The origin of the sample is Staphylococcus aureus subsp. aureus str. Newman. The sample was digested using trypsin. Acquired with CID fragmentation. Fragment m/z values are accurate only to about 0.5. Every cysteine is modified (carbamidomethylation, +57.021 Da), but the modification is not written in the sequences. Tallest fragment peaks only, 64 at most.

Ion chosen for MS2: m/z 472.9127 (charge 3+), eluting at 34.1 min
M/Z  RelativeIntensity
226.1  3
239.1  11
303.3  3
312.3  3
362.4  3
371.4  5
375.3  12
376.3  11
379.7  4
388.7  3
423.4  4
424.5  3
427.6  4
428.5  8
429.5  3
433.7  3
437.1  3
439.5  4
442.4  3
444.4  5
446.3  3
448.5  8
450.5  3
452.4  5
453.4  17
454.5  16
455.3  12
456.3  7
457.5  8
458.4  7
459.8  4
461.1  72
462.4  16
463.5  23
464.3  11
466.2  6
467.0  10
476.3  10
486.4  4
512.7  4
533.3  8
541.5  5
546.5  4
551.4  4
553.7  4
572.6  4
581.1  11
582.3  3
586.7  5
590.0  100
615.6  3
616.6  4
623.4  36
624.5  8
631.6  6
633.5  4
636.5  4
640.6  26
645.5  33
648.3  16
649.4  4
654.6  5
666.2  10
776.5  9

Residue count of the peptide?
Number of residues: 12.

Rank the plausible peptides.
HTPSQDKFTISR (99%)

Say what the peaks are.
239.1 = b2, 375.3 = y3, 433.7 = y7++, 462.4 = b8-H2O++, 467.0 = parent-H2O+++, 476.3 = y4, 551.4 = b5, 590.0 = y10++, 623.4 = y5, 624.5 = y5 iso1, 640.6 = y11++, 648.3 = b6-H2O, 649.4 = b6-H2O iso1, 666.2 = b6

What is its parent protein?
GTPase Obg (obg, A6QHI6), residues 353 to 364.

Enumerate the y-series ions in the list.
y3, y4, y5, y7, y10 and y11.